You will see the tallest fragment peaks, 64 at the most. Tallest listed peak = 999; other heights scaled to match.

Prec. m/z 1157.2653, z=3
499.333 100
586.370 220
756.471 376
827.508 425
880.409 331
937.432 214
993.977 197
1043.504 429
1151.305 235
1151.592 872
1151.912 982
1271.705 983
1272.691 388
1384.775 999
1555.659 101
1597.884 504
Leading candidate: LPGSRVEVEGEGC(cam)NFQLNVISDELAGLSPVKR
Est. probability: 90%
Modifications: carbamidomethylation on C13; Precursor mass error: +2.0 ppm; Backbone bonds with an ion: 9 of 31; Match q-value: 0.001; Residues the ladder does not order: L1-Q16, S21-L24, G26-L27, P29-R32
Assignments:
ion	m/z
y4	499.333
y5 +S	586.370
y7 +GL	756.471
y8 +A	827.508
y12	1271.705
y13 +I	1384.775
y15 +NV	1597.884
b16++	880.409
b18++ +LN	993.977
b19++ +V	1043.504
precursor-NH3+++	1151.592

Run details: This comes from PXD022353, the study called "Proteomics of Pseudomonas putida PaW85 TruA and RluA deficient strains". The analysed material came from Pseudomonas putida KT2440. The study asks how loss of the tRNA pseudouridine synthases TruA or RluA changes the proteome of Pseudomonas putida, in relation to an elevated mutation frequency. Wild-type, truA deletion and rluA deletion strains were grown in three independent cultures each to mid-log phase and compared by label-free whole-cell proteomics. Sample details: strain: PaW85 (KT2440 isogenic); material: whole cells; genotype: wild type; medium: M9 glucose + casamino acids; time: mid-log phase. Proteins were subjected to digestion with trypsin. For these measurements the instrument was LTQ Orbitrap XL.